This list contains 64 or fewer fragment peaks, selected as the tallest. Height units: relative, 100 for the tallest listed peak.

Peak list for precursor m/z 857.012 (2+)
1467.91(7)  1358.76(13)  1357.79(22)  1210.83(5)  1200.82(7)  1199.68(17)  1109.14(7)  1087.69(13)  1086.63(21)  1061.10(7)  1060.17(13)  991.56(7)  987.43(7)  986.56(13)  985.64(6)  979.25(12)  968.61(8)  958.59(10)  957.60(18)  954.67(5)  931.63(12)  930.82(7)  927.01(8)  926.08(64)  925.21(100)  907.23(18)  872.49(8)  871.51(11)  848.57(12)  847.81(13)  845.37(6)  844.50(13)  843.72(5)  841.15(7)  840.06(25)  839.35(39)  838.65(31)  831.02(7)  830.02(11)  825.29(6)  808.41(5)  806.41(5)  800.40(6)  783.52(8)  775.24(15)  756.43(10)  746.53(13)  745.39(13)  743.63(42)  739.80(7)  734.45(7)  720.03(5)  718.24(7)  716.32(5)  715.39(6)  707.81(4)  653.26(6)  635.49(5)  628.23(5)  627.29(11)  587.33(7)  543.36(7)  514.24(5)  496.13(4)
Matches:
1. INKGTIEIVSDVVVVK, confident, 99%
Modified residues: none
Share of listed intensity explained: 31%
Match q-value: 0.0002
Source protein: 60S acidic ribosomal protein P0 (CHLRE_12g520500v5, A8J5Z0)
Stretches of unproven order: I1-N2, G4-T5, S10-D11, V12-K16
Fragment annotation: 543.36 y5+, 745.39 y7+, 844.50 y8+, 957.60 y9+, 1086.63 y10+, 1199.68 y11+, 1357.79 y13+, 743.63 y14++, 514.24 b5+, 627.29 b6+, 756.43 b7+, 968.61 b9+, 847.81 prec-H2O++, 628.23 b6+ isotope, 845.37 y8+ isotope, 958.59 y9+ isotope, 1087.69 y10+ isotope, 1200.82 y11+ isotope, 1358.76 y13+ isotope

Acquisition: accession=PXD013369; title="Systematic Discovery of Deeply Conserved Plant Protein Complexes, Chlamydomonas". Sample organism: Chlamydomonas reinhardtii. The digestion used trypsin. Expect fragment mass errors of up to 0.5 m/z.